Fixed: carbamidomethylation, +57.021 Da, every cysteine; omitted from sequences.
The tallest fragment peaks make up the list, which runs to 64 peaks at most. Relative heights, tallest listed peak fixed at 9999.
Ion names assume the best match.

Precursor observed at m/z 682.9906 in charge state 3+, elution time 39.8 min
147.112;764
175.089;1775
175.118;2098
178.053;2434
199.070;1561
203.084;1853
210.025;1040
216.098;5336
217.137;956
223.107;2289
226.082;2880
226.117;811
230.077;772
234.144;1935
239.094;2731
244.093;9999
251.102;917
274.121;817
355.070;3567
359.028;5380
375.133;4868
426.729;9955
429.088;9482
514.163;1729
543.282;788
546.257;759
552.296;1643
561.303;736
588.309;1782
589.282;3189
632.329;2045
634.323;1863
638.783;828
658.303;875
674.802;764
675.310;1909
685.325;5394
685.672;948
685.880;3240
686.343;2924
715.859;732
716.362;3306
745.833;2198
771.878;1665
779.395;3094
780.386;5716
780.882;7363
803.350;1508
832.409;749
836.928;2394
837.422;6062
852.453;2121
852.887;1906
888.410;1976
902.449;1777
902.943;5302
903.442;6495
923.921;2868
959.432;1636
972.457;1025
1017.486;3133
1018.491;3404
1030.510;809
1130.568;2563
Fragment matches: 147.11 y1+, 234.14 y2+, 589.28 y5+, 832.41 y7+, 903.44 y8+, 1017.49 y9+, 1130.57 y10+, 715.86 y13++, 780.39 y14++, 836.93 y15++, 902.45 y16++, 244.09 b2+, 375.13 b3+, 226.08 b2-H2O+, 216.10 a2+, 780.88 y14++ 13C, 1018.49 y9+ 13C
Putative peptide: NEMIESNVINADKPEESK
Est. probability: 99%
Close rivals: none in contention
Monoisotopic mass: 2045.9575 Da
Precursor mass error: -3.7 ppm
Share of listed intensity explained: 36%
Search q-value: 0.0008
Source protein: ATP synthase subunit beta (atpD, P26527)
Protein's organism: Synechocystis sp.
Observed mass: 2045.950 Da
Peptide ends: one end was not made by the enzyme

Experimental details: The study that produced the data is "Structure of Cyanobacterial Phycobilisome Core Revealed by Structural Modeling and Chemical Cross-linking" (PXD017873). This sample is of Synechocystis sp. PCC 6803 substr. GT-S origin. Conditions of this sample: treatment: BS3 chemical cross-linking. The proteins underwent trypsin digestion. MS instrument: Q Exactive HF.